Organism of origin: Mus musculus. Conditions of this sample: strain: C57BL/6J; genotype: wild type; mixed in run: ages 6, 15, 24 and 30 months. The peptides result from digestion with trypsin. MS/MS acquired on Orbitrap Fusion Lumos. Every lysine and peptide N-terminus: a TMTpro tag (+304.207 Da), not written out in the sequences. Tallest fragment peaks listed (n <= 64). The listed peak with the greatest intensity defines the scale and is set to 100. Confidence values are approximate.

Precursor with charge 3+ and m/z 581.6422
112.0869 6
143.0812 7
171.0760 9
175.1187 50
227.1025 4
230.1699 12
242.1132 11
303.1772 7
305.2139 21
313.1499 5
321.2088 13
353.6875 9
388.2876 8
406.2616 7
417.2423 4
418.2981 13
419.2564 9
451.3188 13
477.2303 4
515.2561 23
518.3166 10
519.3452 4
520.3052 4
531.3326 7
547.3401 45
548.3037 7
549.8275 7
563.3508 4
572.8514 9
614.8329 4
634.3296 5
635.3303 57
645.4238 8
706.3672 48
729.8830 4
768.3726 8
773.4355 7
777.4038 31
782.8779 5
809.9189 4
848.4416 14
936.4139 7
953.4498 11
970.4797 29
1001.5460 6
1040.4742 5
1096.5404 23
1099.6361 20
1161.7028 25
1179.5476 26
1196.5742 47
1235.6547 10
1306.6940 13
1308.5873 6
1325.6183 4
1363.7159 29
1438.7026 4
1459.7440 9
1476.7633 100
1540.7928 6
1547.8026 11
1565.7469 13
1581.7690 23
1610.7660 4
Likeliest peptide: LEPEGQNRPNER, probability 90%
PTMs: only the fixed ones
Molecular formula: C66[13C]7H120N22[15N]2O25
Error: +0.9 ppm
Intensity explained: 32%
Cleavages seen: 5 of 11
Protein match: Histone-lysine N-methyltransferase NSD3 (Nsd3, Q6P2L6)
Measured neutral mass: 1741.905 Da
Fragment annotation:
175.1187,y1
515.2561,y4
970.4797,y8
1196.5742,y10
1325.6183,y11
418.2981,b1
547.3401,b2
773.4355,b4
614.8329,b8^2
768.3726,y6-17
953.4498,y8-17
477.2303,y8-17^2
1179.5476,y10-17
1308.5873,y11-17
519.3452,a2
112.0869,imm. R-17
305.2139,whole tag